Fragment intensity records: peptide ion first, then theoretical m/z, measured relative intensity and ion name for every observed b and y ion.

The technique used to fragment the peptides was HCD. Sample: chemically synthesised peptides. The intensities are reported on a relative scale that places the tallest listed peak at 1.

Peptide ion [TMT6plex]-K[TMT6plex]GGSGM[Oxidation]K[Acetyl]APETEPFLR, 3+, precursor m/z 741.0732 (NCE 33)
988.510 | 1.00 = y8
617.355 | 0.98 = b8 2+
532.324 | 0.74 = y4
581.836 | 0.73 = b7 2+
175.119 | 0.29 = y1
762.414 | 0.27 = y6
494.759 | 0.24 = y8 2+
1059.547 | 0.19 = y9
845.448 | 0.13 = b12 2+
496.784 | 0.11 = b6 2+
730.403 | 0.11 = b10 2+
423.266 | 0.10 = b5 2+
891.457 | 0.10 = y7
394.755 | 0.08 = b4 2+
661.367 | 0.07 = y5
992.560 | 0.07 = b6
294.218 | 0.05 = b1 2+
587.428 | 0.05 = b1
780.926 | 0.05 = b11 2+
1229.652 | 0.05 = y10
1233.703 | 0.05 = b8
322.728 | 0.03 = b2 2+
530.277 | 0.03 = y9 2+
701.471 | 0.03 = b3
288.203 | 0.02 = y2
351.239 | 0.02 = b3 2+
1162.665 | 0.02 = b7

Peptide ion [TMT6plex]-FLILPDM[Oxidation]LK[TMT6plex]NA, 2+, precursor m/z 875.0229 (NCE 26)
716.491 | 1.00 = b4
1033.555 | 0.91 = y7
603.407 | 0.66 = b3
1146.639 | 0.51 = y8
490.323 | 0.32 = b2
928.570 | 0.28 = b6
377.239 | 0.22 = b1
1259.723 | 0.22 = y9
821.475 | 0.21 = y5
1372.807 | 0.20 = y10
773.478 | 0.19 = b9 2+
830.499 | 0.16 = b10 2+
561.356 | 0.06 = y3
517.281 | 0.03 = y7 2+
674.440 | 0.03 = y4

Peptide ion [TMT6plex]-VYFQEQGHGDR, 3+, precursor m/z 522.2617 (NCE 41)
492.302 | 1.00 = b2
329.239 | 0.60 = b1
175.119 | 0.45 = y1
639.370 | 0.36 = b3
347.167 | 0.28 = y3
541.248 | 0.28 = y5
767.429 | 0.20 = b4
484.226 | 0.14 = y4
242.617 | 0.13 = y4 2+
669.306 | 0.11 = y6
798.349 | 0.10 = y7
896.472 | 0.06 = b5
271.128 | 0.04 = y5 2+
290.146 | 0.04 = y2
926.407 | 0.02 = y8
1024.530 | 0.02 = b6

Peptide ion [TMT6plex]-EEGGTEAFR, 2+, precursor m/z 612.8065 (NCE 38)
175.119 | 1.00 = y1
832.389 | 0.70 = b6
312.161 | 0.56 = y5 2+
903.426 | 0.47 = b7
393.224 | 0.42 = y3
737.358 | 0.30 = y7
359.213 | 0.29 = b1
866.400 | 0.27 = y8
703.346 | 0.25 = b5
488.255 | 0.19 = b2
602.298 | 0.12 = b4
545.277 | 0.09 = b3
322.187 | 0.06 = y2
522.267 | 0.05 = y4

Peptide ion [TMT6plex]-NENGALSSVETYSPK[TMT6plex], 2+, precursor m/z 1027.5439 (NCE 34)
473.328 | 1.00 = y2
560.361 | 0.38 = y3
715.357 | 0.27 = b5
824.472 | 0.26 = y5
828.441 | 0.22 = b6
953.514 | 0.18 = y6
473.256 | 0.16 = b2
587.299 | 0.16 = b3
915.473 | 0.16 = b7
1230.616 | 0.16 = b10
344.213 | 0.15 = b1
376.276 | 0.14 = y1
1002.505 | 0.14 = b8
1101.574 | 0.14 = b9
1226.647 | 0.14 = y9
1581.759 | 0.12 = b13
644.320 | 0.10 = b4
723.424 | 0.10 = y4
1331.664 | 0.09 = b11
1494.727 | 0.09 = b12
1139.615 | 0.08 = y8
1339.731 | 0.08 = y10